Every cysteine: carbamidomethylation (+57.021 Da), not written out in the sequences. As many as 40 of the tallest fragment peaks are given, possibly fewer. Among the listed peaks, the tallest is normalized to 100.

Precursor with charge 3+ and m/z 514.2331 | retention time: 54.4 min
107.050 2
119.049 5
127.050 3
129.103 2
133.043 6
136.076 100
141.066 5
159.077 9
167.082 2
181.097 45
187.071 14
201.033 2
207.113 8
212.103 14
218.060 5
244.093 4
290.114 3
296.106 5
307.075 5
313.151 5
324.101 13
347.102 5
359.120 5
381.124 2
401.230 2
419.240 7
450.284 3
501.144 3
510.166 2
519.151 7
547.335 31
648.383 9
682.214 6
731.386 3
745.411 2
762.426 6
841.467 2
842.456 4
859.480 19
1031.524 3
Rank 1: YCGEGDPNTPFRK
Estimated probability: 99%
Next best: none in contention
Modified residues: only the fixed ones; Elemental formula: C66H97N19O22S; Error: -0.1 ppm; Cleavages seen: 8 of 12; Species: Leishmania tarentolae; Measured neutral mass: 1539.677 Da
Peak assignments:
129.103,y1-H2O
133.043,immonium C(cam)
136.076,immonium Y
159.077,int(GE-CO)
187.071,int(GE)
212.103,int(PN)
218.060,int(CG)
244.093,int(GEG)
296.106,a2
313.151,int(PNT)
324.101,b2
347.102,int(CGE)
359.120,int(GEGD)
381.124,b3
401.230,int(PFR)
450.284,y3
510.166,b4
547.335,y4
648.383,y5
682.214,b6
762.426,y6
841.467,y7-H2O
842.456,y7-NH3
859.480,y7
1031.524,y9

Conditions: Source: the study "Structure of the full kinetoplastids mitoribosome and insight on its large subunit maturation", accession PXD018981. Organisms in this study: Leishmania tarentolae and Trypanosoma cruzi cruzi. Digestion: trypsin. Mass spectrometer: Q Exactive.